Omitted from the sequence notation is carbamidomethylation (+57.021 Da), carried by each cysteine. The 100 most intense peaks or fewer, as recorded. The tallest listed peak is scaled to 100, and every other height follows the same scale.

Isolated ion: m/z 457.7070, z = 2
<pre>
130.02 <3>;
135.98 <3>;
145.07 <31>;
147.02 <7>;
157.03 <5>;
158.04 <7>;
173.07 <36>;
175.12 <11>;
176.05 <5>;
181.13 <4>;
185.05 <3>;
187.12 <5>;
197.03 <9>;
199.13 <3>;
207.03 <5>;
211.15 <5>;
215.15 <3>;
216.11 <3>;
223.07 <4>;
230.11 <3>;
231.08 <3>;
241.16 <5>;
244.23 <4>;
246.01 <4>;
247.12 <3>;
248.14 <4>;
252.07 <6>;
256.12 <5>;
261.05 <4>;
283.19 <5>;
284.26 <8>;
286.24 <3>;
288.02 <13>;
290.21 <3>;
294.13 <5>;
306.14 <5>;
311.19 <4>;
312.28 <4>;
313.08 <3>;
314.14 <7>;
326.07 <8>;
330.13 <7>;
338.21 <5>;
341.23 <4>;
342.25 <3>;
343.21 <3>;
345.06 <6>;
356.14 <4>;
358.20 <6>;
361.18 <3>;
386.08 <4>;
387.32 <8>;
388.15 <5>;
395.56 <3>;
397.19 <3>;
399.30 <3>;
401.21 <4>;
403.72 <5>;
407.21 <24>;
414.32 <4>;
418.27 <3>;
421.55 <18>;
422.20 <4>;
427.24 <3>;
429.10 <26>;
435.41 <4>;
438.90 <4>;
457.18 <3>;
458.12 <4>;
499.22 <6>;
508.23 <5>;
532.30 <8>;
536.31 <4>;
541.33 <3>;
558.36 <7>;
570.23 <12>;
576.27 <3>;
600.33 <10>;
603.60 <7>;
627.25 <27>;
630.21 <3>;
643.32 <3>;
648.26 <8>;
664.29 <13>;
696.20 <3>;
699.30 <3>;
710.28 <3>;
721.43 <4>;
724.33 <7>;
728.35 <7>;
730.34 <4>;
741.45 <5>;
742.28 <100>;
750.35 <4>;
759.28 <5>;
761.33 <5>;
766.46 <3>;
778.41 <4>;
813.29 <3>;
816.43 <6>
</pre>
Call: TADGYTMR (99%)
Modifications: none
Formula: C37H59N11O14S
Calculated mass: 913.3964 Da
Protein match: Small ribosomal subunit protein eS1 (CGC20_0740, E9BRS2)
Location: 132-139
Organism: Leishmania donovani
Neutral mass: 913.399 Da
Residues the ladder does not order: none
Fragment annotation:
immonium Y	135.98
a2	145.07
y1-H2O	157.03
y1-NH3	158.04
b2	173.07
y1	175.12
b3	288.02
y2	306.14
b4	345.06
y3	407.21
b5	508.23
y4	570.23
y5	627.25
y6	742.28
y7	813.29

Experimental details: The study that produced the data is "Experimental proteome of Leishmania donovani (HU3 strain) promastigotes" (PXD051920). The sample originates from Leishmania donovani. Sample details: strain: HU3; material: promastigote cells; time: mid-logarithmic growth phase; medium: RPMI with 10% fetal bovine serum and hemin. Proteolysis: trypsin. The data come from LTQ Orbitrap Velos. Fragments were measured at unit resolution, so match them within 0.5 m/z.